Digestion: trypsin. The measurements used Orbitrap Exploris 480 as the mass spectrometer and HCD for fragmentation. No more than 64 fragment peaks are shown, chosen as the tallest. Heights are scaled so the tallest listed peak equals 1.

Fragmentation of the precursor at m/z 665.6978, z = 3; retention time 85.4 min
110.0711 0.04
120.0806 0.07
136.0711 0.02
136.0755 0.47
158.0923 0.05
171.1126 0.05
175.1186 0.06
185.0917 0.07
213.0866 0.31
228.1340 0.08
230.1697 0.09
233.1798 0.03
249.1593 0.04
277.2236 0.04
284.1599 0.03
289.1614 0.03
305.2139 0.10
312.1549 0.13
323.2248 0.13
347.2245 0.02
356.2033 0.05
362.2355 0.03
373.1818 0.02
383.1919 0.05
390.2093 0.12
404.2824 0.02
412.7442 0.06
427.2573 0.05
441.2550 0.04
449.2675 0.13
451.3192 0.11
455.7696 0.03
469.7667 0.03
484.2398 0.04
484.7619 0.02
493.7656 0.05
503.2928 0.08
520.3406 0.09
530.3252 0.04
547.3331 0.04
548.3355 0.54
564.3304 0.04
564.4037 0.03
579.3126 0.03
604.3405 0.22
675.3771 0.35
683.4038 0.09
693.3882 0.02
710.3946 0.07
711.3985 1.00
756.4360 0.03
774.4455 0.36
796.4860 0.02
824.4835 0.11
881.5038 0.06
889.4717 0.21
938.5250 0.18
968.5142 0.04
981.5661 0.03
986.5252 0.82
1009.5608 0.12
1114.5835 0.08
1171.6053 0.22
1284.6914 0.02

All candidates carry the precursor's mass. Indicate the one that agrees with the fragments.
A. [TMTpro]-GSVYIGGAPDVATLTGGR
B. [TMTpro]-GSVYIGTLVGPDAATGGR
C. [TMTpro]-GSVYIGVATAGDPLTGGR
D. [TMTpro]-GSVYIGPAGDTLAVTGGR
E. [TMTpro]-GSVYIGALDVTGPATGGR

A, namely [TMTpro]-GSVYIGGAPDVATLTGGR. Matched b and y ions by option: 21 for A, 12 for B, 13 for C, 14 for D and 12 for E.

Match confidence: 99%
Matched peaks: 175.12 (y1 +R) | 289.16 (y3 +GG) | 390.21 (y4 +T) | 503.29 (y5 +L) | 604.34 (y6 +T) | 675.38 (y7 +A) | 774.45 (y8 +V) | 889.47 (y9 +D) | 986.53 (y10 +P) | 493.77 (y10++) | 1114.58 (y12 +GA) | 1171.61 (y13 +G) | 1284.69 (y14 +I) | 362.24 (b1 +[TMTpro]-G) | 449.27 (b2 +S) | 548.34 (b3 +V) | 711.40 (b4 +Y) | 824.48 (b5 +I) | 881.50 (b6 +G) | 938.53 (b7 +G) | 1009.56 (b8 +A) | 158.09 (y1-NH3) | 373.18 (y4-NH3) | 756.44 (y8-H2O) | 968.51 (y10-H2O) | 484.76 (y10-H2O++) | 530.33 (b3-H2O) | 693.39 (b4-H2O) | 520.34 (a3) | 683.40 (a4) | 796.49 (a5) | 981.57 (a8) | 171.11 (int IG) | 185.09 (int PD-CO) | 213.09 (int PD) | 228.13 (int IGG) | 312.15 (int PDV) | 383.19 (int APDV) | 484.24 (int PDVAT) | 136.08 (imm Y) | 305.21 (whole tag)